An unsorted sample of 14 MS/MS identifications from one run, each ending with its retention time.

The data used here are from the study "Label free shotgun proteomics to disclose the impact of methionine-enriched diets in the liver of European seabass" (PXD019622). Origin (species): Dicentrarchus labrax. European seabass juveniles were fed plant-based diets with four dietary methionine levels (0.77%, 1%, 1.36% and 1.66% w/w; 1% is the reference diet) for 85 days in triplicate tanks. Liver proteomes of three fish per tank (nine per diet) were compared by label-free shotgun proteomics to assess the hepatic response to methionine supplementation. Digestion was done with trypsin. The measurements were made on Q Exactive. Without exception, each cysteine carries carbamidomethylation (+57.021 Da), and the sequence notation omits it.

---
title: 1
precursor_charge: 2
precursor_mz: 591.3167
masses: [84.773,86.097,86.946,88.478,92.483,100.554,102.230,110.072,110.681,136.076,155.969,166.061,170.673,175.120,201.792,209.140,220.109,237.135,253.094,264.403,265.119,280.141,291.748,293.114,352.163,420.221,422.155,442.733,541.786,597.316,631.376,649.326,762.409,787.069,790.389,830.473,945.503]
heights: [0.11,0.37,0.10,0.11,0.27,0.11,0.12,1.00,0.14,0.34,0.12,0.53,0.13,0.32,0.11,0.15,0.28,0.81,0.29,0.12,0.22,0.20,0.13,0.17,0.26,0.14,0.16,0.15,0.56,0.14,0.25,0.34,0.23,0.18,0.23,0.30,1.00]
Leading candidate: VHDAQLLTER
Match probability: 0.99
Annotation: 175.120 is y1 | 631.376 is y5 | 830.473 is y7 | 945.503 is y8 | 541.786 is y9++ | 237.135 is b2 | 352.163 is b3 | 209.140 is a2 | 253.094 is internal HD | 86.097 is imm. L/I | 110.072 is imm. H
Retention time: 27.4 min

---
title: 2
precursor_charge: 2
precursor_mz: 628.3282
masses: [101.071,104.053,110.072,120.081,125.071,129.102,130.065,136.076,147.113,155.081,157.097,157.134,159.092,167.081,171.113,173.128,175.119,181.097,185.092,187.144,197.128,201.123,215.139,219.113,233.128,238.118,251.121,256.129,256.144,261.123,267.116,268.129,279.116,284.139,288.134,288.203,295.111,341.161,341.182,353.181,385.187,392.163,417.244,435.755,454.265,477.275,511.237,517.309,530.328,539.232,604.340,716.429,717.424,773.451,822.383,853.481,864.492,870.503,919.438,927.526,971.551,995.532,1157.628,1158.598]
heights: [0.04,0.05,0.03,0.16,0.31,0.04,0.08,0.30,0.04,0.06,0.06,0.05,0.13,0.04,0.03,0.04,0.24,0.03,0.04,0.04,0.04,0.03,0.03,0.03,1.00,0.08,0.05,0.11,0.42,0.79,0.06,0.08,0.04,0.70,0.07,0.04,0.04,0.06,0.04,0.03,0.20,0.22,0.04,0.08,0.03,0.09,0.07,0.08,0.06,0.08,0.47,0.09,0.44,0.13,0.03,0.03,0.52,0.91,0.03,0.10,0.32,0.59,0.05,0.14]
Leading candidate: PYMFISTQIR
Match probability: 0.99
Annotation: 175.119 is y1 | 288.203 is y2 | 517.309 is y4 | 604.340 is y5 | 717.424 is y6 | 864.492 is y7 | 995.532 is y8 | 1158.598 is y9 | 261.123 is b2 | 392.163 is b3 | 539.232 is b4 | 822.383 is b7-H2O | 233.128 is a2 | 511.237 is a4 | 173.128 is internal IS-CO | 201.123 is internal IS | 251.121 is internal MF-CO | 267.116 is internal YM-CO | 279.116 is internal MF | 295.111 is internal YM | 101.071 is imm. Q | 104.053 is imm. M | 120.081 is imm. F | 136.076 is imm. Y
Retention time: 91.8 min

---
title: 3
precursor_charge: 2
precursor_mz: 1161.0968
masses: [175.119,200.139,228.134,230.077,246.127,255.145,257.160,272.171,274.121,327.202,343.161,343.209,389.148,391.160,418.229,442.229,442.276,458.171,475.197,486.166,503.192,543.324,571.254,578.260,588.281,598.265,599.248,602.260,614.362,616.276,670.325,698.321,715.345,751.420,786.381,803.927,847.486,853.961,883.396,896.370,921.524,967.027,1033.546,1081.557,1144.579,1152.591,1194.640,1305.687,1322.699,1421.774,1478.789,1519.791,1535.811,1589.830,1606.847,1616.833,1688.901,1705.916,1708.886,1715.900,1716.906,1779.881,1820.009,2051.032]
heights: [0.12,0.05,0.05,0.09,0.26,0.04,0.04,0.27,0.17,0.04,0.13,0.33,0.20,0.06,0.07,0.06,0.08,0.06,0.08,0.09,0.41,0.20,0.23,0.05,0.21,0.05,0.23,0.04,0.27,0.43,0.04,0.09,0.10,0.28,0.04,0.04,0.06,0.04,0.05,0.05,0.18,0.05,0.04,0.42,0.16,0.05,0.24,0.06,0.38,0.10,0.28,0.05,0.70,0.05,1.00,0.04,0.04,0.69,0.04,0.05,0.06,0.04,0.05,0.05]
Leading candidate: CLDNIVAGGVQICGLHATVAPR
Match probability: 0.99
Annotation: 175.119 is y1 | 272.171 is y2 | 343.209 is y3 | 442.276 is y4 | 543.324 is y5 | 614.362 is y6 | 751.420 is y7 | 921.524 is y9 | 1081.557 is y10 | 1194.640 is y11 | 1322.699 is y12 | 1421.774 is y13 | 1478.789 is y14 | 1535.811 is y15 | 1606.847 is y16 | 803.927 is y16++ | 1705.916 is y17 | 967.027 is y19++ | 274.121 is b2 | 389.148 is b3 | 503.192 is b4 | 616.276 is b5 | 715.345 is b6 | 786.381 is b7 | 255.145 is y2-NH3 | 847.486 is y8-NH3 | 1589.830 is y16-NH3 | 1688.901 is y17-NH3 | 486.166 is b4-NH3 | 598.265 is b5-H2O | 599.248 is b5-NH3 | 698.321 is b6-NH3 | 883.396 is b9-NH3 | 246.127 is a2 | 475.197 is a4 | 588.281 is a5 | 1152.591 is p-NH3++ | 200.139 is internal NI-CO | 228.134 is internal NI | 230.077 is internal DN | 327.202 is internal NIV | 343.161 is internal LDN | 442.229 is internal DNIV
Retention time: 97.9 min

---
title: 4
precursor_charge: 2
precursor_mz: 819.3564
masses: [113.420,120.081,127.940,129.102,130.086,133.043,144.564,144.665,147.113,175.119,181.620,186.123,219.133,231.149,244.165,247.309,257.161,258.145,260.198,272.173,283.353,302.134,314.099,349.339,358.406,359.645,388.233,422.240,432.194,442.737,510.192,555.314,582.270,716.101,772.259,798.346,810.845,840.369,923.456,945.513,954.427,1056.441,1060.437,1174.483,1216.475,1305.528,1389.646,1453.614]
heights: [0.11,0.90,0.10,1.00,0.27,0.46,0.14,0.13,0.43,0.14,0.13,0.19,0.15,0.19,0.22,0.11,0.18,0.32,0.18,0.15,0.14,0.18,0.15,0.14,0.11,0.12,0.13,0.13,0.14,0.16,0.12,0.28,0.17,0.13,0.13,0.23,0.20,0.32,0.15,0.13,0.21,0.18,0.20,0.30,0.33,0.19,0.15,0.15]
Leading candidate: KGFMNFDSECFQK
Match probability: 0.99
Annotation: 147.113 is y1 | 422.240 is y3 | 582.270 is y4 | 798.346 is y6 | 1060.437 is y8 | 1174.483 is y9 | 1305.528 is y10 | 186.123 is b2 | 840.369 is b7 | 1056.441 is b9 | 1216.475 is b10 | 129.102 is y1-H2O | 130.086 is y1-NH3 | 257.161 is y2-H2O | 258.145 is y2-NH3 | 810.845 is p-NH3++ | 120.081 is imm. F | 133.043 is imm. C(cam)
Retention time: 72.1 min

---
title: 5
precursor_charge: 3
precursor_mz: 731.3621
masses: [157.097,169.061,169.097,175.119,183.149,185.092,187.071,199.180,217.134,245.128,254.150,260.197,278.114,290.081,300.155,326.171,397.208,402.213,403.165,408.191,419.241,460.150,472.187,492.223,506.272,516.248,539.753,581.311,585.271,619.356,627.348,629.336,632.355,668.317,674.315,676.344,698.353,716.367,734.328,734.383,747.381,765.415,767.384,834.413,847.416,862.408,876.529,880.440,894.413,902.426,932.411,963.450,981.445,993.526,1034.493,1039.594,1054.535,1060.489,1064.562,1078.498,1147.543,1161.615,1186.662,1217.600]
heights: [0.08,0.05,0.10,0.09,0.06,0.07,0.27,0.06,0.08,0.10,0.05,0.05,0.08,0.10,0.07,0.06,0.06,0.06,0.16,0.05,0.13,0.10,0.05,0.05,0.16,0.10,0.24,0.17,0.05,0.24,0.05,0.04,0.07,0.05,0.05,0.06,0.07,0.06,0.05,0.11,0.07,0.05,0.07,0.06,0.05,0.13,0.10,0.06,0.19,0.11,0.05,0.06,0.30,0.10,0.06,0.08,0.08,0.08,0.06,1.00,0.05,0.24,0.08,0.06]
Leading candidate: LLCELSLGEVPSCDLSPFR
Match probability: 0.99
Annotation: 175.119 is y1 | 419.241 is y3 | 506.272 is y4 | 619.356 is y5 | 734.383 is y6 | 894.413 is y7 | 981.445 is y8 | 1078.498 is y9 | 539.753 is y9++ | 516.248 is b4 | 629.336 is b5 | 716.367 is b6 | 402.213 is y3-NH3 | 245.128 is y4-NH3++ | 1060.489 is y9-H2O | 698.353 is b6-H2O | 199.180 is a2 | 157.097 is internal PS-CO | 185.092 is internal PS | 290.081 is internal CE | 326.171 is internal EVP | 403.165 is internal LCE | 460.150 is internal PSCD
Apparently also in the isolation window: EGIPALDNYLDKL (2+), giving 187.071 is b2 | 260.197 is y2 | 300.155 is b3 | 397.208 is b4 | 765.415 is y6 | 880.440 is y7 | 993.526 is y8 | 1064.562 is y9 | 1161.615 is y10
Retention time: 136.8 min

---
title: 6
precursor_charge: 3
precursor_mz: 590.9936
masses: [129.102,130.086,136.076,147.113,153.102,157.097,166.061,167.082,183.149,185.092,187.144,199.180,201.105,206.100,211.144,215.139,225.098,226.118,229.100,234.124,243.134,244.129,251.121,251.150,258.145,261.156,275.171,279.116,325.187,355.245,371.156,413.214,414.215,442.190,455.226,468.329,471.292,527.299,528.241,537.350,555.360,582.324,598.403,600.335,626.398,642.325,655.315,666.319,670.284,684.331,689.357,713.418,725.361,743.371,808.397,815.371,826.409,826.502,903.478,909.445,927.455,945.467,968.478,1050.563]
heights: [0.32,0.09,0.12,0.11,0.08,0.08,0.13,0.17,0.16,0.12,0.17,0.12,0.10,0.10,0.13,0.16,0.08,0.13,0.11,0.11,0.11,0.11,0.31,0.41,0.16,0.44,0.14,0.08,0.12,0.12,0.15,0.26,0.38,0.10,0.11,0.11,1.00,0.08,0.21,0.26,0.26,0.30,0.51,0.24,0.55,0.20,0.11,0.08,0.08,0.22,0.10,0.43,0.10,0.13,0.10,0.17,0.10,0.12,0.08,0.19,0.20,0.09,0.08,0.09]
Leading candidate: IHYLDTTTLIEPINK
Match probability: 0.99
Annotation: 147.113 is y1 | 261.156 is y2 | 471.292 is y4 | 600.335 is y5 | 713.418 is y6 | 826.502 is y7 | 251.150 is b2 | 414.215 is b3 | 527.299 is b4 | 642.325 is b5 | 743.371 is b6 | 945.467 is b8 | 129.102 is y1-H2O | 130.086 is y1-NH3 | 244.129 is y2-NH3 | 582.324 is y5-H2O | 725.361 is b6-H2O | 826.409 is b7-H2O | 927.455 is b8-H2O | 325.187 is internal PIN | 136.076 is imm. Y
Retention time: 88.5 min

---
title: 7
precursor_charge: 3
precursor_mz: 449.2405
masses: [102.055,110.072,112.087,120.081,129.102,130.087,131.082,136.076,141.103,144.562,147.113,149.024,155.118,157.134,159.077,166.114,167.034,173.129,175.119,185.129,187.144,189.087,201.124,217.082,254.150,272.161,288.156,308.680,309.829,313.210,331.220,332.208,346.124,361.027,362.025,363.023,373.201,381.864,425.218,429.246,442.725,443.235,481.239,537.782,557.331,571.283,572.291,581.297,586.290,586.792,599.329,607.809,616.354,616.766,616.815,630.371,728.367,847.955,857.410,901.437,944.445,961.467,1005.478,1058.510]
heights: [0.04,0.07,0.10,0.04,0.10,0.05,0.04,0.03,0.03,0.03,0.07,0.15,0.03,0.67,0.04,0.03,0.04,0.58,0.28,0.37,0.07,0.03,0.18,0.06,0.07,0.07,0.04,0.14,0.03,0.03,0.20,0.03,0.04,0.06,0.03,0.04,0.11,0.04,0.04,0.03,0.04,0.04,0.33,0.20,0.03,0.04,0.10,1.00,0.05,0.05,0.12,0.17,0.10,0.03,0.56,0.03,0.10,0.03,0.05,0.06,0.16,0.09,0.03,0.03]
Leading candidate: LASISEEGVERR
Match probability: 0.99
Annotation: 175.119 is y1 | 331.220 is y2 | 166.114 is y2++ | 616.354 is y5 | 308.680 is y5++ | 373.201 is y6++ | 961.467 is y8 | 481.239 is y8++ | 537.782 is y9++ | 581.297 is y10++ | 616.815 is y11++ | 185.129 is b2 | 272.161 is b3 | 313.210 is y2-H2O | 599.329 is y5-NH3 | 728.367 is y6-NH3 | 857.410 is y7-NH3 | 944.445 is y8-NH3 | 572.291 is y10-H2O++ | 607.809 is y11-H2O++ | 254.150 is b3-H2O | 157.134 is a2 | 443.235 is p-H2O+++ | 131.082 is internal AS-CO | 159.077 is internal AS | 173.129 is internal SI-CO | 189.087 is internal SE-CO | 201.124 is internal SI | 217.082 is internal SE | 288.156 is internal SIS | 346.124 is internal SEE | 102.055 is imm. E | 112.087 is imm. R-NH3
Retention time: 28.6 min

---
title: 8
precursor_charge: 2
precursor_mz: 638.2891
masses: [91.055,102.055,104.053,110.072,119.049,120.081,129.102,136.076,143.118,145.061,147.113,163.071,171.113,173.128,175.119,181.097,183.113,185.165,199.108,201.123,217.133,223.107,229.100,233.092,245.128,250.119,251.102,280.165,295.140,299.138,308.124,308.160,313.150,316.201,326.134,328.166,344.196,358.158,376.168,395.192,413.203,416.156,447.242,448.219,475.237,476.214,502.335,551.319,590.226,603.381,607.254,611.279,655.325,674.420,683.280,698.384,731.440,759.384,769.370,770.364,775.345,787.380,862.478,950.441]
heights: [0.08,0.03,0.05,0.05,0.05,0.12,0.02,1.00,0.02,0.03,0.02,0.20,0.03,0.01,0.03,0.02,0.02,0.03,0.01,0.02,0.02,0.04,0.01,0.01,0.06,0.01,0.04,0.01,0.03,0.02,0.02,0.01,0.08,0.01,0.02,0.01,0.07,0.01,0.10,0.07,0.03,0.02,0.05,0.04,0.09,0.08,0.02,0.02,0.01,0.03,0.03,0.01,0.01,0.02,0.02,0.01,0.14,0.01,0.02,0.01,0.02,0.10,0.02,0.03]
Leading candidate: MPFVPTNYYSG
Match probability: 0.99
Annotation: 163.071 is y2 | 326.134 is y3 | 229.100 is b2 | 376.168 is b3 | 475.237 is b4 | 787.380 is b7 | 950.441 is b8 | 145.061 is y2-H2O | 308.124 is y3-H2O | 358.158 is b3-H2O | 655.325 is b6-H2O | 769.370 is b7-H2O | 447.242 is a4 | 759.384 is a7 | 171.113 is internal PT-CO | 181.097 is internal PT-H2O | 199.108 is internal PT | 217.133 is internal PF-CO | 223.107 is internal YS-CO | 233.092 is internal YS-H2O | 245.128 is internal PF | 251.102 is internal YS | 295.140 is internal PTN-H2O | 313.150 is internal PTN | 344.196 is internal PFV | 476.214 is internal PTNY | 104.053 is imm. M | 120.081 is imm. F | 136.076 is imm. Y
Retention time: 116.7 min

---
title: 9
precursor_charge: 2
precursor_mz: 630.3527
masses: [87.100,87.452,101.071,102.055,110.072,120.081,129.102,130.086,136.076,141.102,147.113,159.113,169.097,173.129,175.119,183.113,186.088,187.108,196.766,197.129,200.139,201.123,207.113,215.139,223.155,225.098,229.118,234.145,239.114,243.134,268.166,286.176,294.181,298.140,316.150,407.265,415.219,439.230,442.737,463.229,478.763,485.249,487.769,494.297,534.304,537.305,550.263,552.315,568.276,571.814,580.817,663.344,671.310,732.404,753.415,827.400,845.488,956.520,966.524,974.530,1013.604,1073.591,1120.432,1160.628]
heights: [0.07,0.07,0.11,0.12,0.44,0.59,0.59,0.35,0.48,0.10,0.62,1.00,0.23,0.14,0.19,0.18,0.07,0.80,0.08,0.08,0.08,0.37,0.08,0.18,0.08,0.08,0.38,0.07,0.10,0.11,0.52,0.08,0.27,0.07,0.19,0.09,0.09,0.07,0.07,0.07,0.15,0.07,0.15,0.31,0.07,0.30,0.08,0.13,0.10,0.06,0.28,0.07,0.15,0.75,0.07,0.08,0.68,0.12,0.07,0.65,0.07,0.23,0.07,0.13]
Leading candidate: VSVELTHSLFK
Match probability: 0.99
Annotation: 147.113 is y1 | 294.181 is y2 | 407.265 is y3 | 494.297 is y4 | 732.404 is y6 | 845.488 is y7 | 974.530 is y8 | 487.769 is y8++ | 1073.591 is y9 | 537.305 is y9++ | 1160.628 is y10 | 580.817 is y10++ | 187.108 is b2 | 286.176 is b3 | 415.219 is b4 | 966.524 is b9 | 129.102 is y1-H2O | 130.086 is y1-NH3 | 956.520 is y8-H2O | 478.763 is y8-H2O++ | 571.814 is y10-H2O++ | 169.097 is b2-H2O | 268.166 is b3-H2O | 159.113 is a2 | 173.129 is internal SL-CO | 183.113 is internal SL-H2O | 197.129 is internal LT-H2O | 201.123 is internal SL | 215.139 is internal LT | 225.098 is internal HS | 229.118 is internal VE | 239.114 is internal TH | 243.134 is internal EL | 298.140 is internal SVE-H2O | 316.150 is internal SVE | 439.230 is internal LTHS | 485.249 is internal HSLF | 102.055 is imm. E | 110.072 is imm. H | 120.081 is imm. F
Retention time: 69.0 min

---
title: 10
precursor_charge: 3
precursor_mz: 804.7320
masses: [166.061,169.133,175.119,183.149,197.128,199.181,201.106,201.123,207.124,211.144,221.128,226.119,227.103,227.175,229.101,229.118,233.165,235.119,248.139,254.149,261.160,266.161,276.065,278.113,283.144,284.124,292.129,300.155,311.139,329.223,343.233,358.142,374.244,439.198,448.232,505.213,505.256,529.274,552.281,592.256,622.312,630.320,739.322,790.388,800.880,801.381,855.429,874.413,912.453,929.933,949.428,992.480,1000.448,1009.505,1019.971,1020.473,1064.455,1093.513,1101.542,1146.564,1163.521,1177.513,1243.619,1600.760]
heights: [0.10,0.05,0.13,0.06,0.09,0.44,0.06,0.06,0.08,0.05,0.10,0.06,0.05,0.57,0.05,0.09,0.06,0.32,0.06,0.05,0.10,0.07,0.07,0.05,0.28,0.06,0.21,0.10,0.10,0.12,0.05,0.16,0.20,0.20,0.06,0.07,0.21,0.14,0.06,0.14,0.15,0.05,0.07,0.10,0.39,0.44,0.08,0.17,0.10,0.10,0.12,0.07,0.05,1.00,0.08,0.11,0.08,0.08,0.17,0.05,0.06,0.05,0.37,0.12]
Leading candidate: ILFYQFPMEPHPGPQTPQER
Match probability: 0.99
Annotation: 175.119 is y1 | 529.274 is y4 | 630.320 is y5 | 855.429 is y7 | 912.453 is y8 | 1009.505 is y9 | 505.256 is y9++ | 1146.564 is y10 | 1243.619 is y11 | 622.312 is y11++ | 1600.760 is y14 | 800.880 is y14++ | 874.413 is y15++ | 1019.971 is y17++ | 1093.513 is y18++ | 227.175 is b2 | 374.244 is b3 | 992.480 is y9-NH3 | 929.933 is y16-NH3++ | 199.181 is a2 | 201.106 is internal PM-CO | 207.124 is internal PH-CO | 226.119 is internal PQ | 227.103 is internal EP | 229.101 is internal PM | 233.165 is internal LF-CO | 235.119 is internal PH | 261.160 is internal LF | 283.144 is internal FY-CO | 292.129 is internal YQ | 311.139 is internal FY | 358.142 is internal PME | 439.198 is internal FYQ | 505.213 is internal FPME | 552.281 is internal LFYQ | 592.256 is internal PMEPH | 801.381 is y14++ isotope | 1020.473 is y17++ isotope
Retention time: 102.1 min

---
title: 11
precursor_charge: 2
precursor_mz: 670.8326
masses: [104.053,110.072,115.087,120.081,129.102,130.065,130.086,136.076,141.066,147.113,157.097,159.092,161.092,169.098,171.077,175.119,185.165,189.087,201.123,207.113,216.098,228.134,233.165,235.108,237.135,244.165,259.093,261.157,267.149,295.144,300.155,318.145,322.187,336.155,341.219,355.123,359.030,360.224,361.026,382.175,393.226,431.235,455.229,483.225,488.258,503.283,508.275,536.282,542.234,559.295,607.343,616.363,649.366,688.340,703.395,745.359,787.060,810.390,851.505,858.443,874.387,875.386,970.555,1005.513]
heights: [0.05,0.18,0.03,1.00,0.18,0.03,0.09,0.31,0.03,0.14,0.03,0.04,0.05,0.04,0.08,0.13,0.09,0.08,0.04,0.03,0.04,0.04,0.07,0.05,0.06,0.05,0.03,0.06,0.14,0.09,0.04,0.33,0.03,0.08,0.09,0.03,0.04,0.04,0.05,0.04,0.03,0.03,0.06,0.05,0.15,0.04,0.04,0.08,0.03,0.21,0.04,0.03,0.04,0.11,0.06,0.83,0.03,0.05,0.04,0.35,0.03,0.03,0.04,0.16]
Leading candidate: TSFFLGEAGNAAR
Match probability: 0.99
Annotation: 175.119 is y1 | 431.235 is y4 | 488.258 is y5 | 559.295 is y6 | 688.340 is y7 | 745.359 is y8 | 858.443 is y9 | 1005.513 is y10 | 189.087 is b2 | 336.155 is b3 | 483.225 is b4 | 171.077 is b2-H2O | 318.145 is b3-H2O | 161.092 is a2 | 455.229 is a4 | 207.113 is internal SF-CO | 233.165 is internal FL-CO | 235.108 is internal SF | 261.157 is internal FL | 267.149 is internal FF-CO | 295.144 is internal FF | 300.155 is internal LGE | 382.175 is internal SFF | 120.081 is imm. F
Retention time: 76.6 min

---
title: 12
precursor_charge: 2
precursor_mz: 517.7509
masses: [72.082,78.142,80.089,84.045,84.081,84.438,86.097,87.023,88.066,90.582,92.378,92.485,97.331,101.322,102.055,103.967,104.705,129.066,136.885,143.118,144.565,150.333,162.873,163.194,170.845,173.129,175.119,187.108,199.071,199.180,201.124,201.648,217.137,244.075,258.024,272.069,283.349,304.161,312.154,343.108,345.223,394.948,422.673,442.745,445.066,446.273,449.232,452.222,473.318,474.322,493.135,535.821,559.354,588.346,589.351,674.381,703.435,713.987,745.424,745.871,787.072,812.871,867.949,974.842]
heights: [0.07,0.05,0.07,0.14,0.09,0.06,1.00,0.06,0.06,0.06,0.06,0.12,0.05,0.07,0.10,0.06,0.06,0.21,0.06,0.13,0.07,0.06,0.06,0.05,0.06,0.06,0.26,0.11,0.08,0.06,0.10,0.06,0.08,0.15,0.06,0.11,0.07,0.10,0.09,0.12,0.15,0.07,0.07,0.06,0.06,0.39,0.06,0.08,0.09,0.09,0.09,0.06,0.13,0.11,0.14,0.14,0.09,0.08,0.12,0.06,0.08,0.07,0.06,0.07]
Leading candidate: ECADITGLR
Match probability: 0.99
Annotation: 175.119 is y1 | 345.223 is y3 | 446.273 is y4 | 559.354 is y5 | 674.381 is y6 | 745.424 is y7 | 272.069 is b2-H2O | 343.108 is b3-H2O | 102.055 is a1 | 84.045 is imm. E-H2O | 86.097 is imm. L/I
Retention time: 42.8 min

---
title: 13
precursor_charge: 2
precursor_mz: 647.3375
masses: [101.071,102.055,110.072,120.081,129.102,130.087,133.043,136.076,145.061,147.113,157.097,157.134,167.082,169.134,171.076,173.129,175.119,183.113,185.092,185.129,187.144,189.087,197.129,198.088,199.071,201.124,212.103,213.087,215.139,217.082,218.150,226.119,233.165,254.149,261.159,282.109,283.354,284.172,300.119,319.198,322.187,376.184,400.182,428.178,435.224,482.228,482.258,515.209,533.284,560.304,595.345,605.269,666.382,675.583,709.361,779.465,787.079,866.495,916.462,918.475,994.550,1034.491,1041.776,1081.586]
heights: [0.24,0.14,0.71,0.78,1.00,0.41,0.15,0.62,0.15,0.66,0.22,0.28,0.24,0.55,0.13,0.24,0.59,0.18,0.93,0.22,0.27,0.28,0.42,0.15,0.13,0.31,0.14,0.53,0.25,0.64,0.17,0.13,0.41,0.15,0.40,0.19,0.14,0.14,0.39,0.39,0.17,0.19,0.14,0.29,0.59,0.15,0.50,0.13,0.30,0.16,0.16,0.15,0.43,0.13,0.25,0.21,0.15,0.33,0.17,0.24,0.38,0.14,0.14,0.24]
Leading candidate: DPSGASIALYTAK
Match probability: 0.99
Annotation: 147.113 is y1 | 218.150 is y2 | 319.198 is y3 | 482.258 is y4 | 595.345 is y5 | 666.382 is y6 | 779.465 is y7 | 866.495 is y8 | 994.550 is y10 | 1081.586 is y11 | 213.087 is b2 | 300.119 is b3 | 428.178 is b5 | 515.209 is b6 | 129.102 is y1-H2O | 130.087 is y1-NH3 | 201.124 is y2-NH3 | 282.109 is b3-H2O | 185.092 is a2 | 400.182 is a5 | 136.076 is imm. Y
Retention time: 69.9 min

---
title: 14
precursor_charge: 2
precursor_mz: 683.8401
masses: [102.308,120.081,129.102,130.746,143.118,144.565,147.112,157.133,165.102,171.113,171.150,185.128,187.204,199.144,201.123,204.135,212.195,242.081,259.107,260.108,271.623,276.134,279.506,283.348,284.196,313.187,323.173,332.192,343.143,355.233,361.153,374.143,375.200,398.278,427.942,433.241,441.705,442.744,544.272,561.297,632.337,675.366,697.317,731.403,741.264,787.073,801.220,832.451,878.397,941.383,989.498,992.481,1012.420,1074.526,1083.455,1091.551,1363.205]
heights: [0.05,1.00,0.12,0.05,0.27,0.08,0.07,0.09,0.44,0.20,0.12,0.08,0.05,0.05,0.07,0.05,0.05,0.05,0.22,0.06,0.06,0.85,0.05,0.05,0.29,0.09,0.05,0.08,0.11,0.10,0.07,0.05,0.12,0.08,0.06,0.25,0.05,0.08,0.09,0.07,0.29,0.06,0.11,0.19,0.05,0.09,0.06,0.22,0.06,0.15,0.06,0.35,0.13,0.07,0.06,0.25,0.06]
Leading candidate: FQVCTVAQTGQK
Match probability: 0.99
Annotation: 147.112 is y1 | 332.192 is y3 | 433.241 is y4 | 561.297 is y5 | 632.337 is y6 | 731.403 is y7 | 832.451 is y8 | 992.481 is y9 | 1091.551 is y10 | 276.134 is b2 | 375.200 is b3 | 129.102 is y1-H2O | 544.272 is y5-NH3 | 1074.526 is y10-NH3 | 259.107 is b2-NH3 | 143.118 is internal VA-CO | 171.113 is internal VA | 201.123 is internal TV | 260.108 is internal VC | 343.143 is internal VCT-H2O | 361.153 is internal VCT | 120.081 is imm. F
Retention time: 41.8 min